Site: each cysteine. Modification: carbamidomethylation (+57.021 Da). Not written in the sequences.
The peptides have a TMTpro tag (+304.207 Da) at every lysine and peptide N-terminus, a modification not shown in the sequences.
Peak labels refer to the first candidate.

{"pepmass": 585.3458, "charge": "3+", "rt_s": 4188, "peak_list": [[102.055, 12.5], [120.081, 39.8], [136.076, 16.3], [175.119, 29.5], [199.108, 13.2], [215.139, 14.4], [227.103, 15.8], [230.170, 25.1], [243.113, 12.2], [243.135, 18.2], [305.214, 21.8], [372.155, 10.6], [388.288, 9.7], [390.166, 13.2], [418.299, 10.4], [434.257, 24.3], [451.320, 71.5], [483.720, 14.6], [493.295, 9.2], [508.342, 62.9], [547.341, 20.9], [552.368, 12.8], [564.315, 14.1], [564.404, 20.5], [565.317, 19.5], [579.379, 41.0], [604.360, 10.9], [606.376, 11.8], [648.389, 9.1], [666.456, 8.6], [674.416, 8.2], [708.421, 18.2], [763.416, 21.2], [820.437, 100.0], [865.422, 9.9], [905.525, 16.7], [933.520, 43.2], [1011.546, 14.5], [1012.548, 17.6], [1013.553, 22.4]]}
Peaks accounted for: 102.06 -> Imm-E | 215.14 -> int(LT) | 243.14 -> int(LE) | 305.21 -> whole tag | 434.26 -> b1 | 451.32 -> y1 | 508.34 -> y2 | 547.34 -> b2 | 579.38 -> y3 | 648.39 -> b3 | 708.42 -> y4 | 763.42 -> b4 | 820.44 -> b5 | 905.53 -> a6 | 933.52 -> b6
Sequences that fit:
- ELTN(deam)GILEAGK (high, 99%)
Mods: deamidation on N4
Intensity explained: 56%
Measured neutral mass: 1753.016 Da
Residues the ladder does not order: none

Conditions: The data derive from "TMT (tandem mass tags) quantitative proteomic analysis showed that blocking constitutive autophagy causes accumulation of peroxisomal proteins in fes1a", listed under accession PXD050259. The analysed material came from Arabidopsis thaliana. Recorded for this sample: material: seedlings; medium: MS solid medium. The sample was digested using trypsin. Fragmentation was carried out by HCD, with Q Exactive HF as the instrument.